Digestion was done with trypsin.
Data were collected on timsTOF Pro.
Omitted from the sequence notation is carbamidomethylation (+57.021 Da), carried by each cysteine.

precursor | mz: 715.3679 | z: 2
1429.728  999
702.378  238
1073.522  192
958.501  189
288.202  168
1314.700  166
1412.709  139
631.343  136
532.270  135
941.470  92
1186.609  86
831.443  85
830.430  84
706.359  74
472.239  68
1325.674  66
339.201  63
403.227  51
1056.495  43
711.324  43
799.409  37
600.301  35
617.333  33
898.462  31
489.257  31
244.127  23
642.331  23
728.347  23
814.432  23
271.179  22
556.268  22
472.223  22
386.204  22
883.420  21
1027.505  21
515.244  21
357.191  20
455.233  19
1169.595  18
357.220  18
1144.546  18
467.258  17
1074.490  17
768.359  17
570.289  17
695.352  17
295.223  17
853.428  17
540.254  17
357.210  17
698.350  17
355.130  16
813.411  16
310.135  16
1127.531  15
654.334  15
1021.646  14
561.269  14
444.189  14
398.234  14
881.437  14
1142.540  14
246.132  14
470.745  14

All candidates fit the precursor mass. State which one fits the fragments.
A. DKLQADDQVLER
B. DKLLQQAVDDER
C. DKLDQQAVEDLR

C
The number of matched b and y ions is 5 for A, 5 for B and 19 for C.

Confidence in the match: 99%
Explained peaks:
244.127,b2
271.179,y2-17
288.202,y2
339.201,b3-18
357.210,b3
386.204,y3-17
403.227,y3
470.745,y8-18(2+)
472.239,b4
515.244,y4-17
532.270,y4
600.301,b5
631.343,y5
702.378,y6
706.359,prec-18(2+)
711.324,b6-17
728.347,b6
799.409,b7
813.411,y7-17
830.430,y7
881.437,b8-17
898.462,b8
941.470,y8-17
958.501,y8
1027.505,b9
1056.495,y9-17
1073.522,y9
1142.540,b10
1169.595,y10-17
1186.609,y10
1314.700,y11
1429.728,prec